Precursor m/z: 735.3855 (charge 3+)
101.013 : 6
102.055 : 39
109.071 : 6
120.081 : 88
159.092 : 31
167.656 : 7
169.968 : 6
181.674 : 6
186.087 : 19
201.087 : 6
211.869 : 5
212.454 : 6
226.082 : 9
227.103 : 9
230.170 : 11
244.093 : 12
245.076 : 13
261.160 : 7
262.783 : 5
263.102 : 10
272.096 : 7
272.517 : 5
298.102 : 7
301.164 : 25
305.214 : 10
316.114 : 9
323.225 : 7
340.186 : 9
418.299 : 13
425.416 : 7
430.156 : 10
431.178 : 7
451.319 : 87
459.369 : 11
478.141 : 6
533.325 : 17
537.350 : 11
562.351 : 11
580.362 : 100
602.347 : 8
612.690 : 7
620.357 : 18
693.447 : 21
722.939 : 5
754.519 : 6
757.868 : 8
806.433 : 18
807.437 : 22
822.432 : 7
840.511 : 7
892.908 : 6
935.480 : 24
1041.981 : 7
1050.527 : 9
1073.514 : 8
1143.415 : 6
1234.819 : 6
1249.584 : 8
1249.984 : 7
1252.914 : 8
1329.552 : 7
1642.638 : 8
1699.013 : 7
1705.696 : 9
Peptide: [+304.2071]-IDSWENAEDFLEK[+304.2071]
Confidence in the match: 0.99
Other candidates: nothing close
Modifications: a TMTpro tag on the N-terminus and a TMTpro tag on K13; Formula: C87[13C]14H152N18[15N]4O32; Calculated monoisotopic mass: 2203.1294 Da; Share of listed intensity explained: 66%; Backbone bonds with an ion: 9 of 12; Protein's organism: Homo sapiens; Neutral mass: 2203.135 Da
Fragment assignments:
101.013 : 6 none
102.055 : 39 imm E
109.071 : 6 none
120.081 : 88 imm F
159.092 : 31 imm W
167.656 : 7 none
169.968 : 6 none
181.674 : 6 none
186.087 : 19 internal-NA
201.087 : 6 internal-AE
211.869 : 5 none
212.454 : 6 none
226.082 : 9 internal-EN-H2O
227.103 : 9 none
230.170 : 11 none
244.093 : 12 internal-EN
245.076 : 13 internal-ED
261.160 : 7 internal-FL
262.783 : 5 none
263.102 : 10 internal-DF
272.096 : 7 none
272.517 : 5 none
298.102 : 7 internal-AED-H2O
301.164 : 25 none
305.214 : 10 tag ion
316.114 : 9 internal-AED
323.225 : 7 none
340.186 : 9 none
418.299 : 13 b1
425.416 : 7 none
430.156 : 10 internal-NAED
431.178 : 7 none
451.319 : 87 y1
459.369 : 11 none
478.141 : 6 none
533.325 : 17 b2
537.350 : 11 none
562.351 : 11 y2-H2O
580.362 : 100 y2
602.347 : 8 b3-H2O
612.690 : 7 none
620.357 : 18 b3
693.447 : 21 y3
722.939 : 5 none
754.519 : 6 none
757.868 : 8 none
806.433 : 18 b4
807.437 : 22 none
822.432 : 7 none
840.511 : 7 y4
892.908 : 6 none
935.480 : 24 b5
1041.981 : 7 none
1050.527 : 9 none
1073.514 : 8 none
1143.415 : 6 none
1234.819 : 6 none
1249.584 : 8 none
1249.984 : 7 none
1252.914 : 8 none
1329.552 : 7 none
1642.638 : 8 none
1699.013 : 7 none
1705.696 : 9 none

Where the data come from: This one is from Homo sapiens. Sample conditions: run type: fraction series; extract: whole proteome (no phospho-enrichment); tmt channels: vehicle (DMSO) or ALK inhibitor (AL1), monoculture or coculture with fibroblasts, 4 replicates each; fraction: 11. Enzyme used for proteolysis: trypsin. Which instrument and fragmentation? Q Exactive and HCD.